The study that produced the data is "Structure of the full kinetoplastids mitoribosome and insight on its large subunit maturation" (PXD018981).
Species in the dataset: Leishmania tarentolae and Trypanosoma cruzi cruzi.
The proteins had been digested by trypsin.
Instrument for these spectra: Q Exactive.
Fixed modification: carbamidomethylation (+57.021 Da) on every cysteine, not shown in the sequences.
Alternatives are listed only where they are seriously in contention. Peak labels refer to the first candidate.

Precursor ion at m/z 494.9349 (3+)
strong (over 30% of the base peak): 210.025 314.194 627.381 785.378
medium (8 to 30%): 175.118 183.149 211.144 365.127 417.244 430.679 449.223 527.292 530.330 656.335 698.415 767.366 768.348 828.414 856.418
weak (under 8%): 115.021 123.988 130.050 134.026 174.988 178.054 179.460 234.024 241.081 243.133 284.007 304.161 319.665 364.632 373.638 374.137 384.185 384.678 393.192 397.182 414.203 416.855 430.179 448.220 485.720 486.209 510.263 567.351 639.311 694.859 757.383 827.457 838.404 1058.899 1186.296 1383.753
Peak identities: 175.118 y1; 304.161 y2; 417.244 y3; 530.330 y4; 627.381 y5; 314.194 y5²⁺; 698.415 y6; 827.457 y7; 527.292 b4; 656.335 b5; 785.378 b6; 393.192 b6²⁺; 856.418 b7; 397.182 b3-NH3; 510.263 b4-NH3; 639.311 b5-NH3; 319.665 b5-H2O²⁺; 767.366 b6-H2O; 768.348 b6-NH3; 384.185 b6-H2O²⁺; 384.678 b6-NH3²⁺; 838.404 b7-H2O; 757.383 a6; 828.414 a7; 183.149 internal PL-CO; 211.144 internal PL; 243.133 internal EL
Candidates:
- QRELEEAPLIER (99%)
Modified residues: none; Formula: C63H107N19O22; Error: -0.6 ppm; Bond coverage: 8 of 11; Neutral mass: 1481.783 Da; Stretches of unproven order: Q1-L4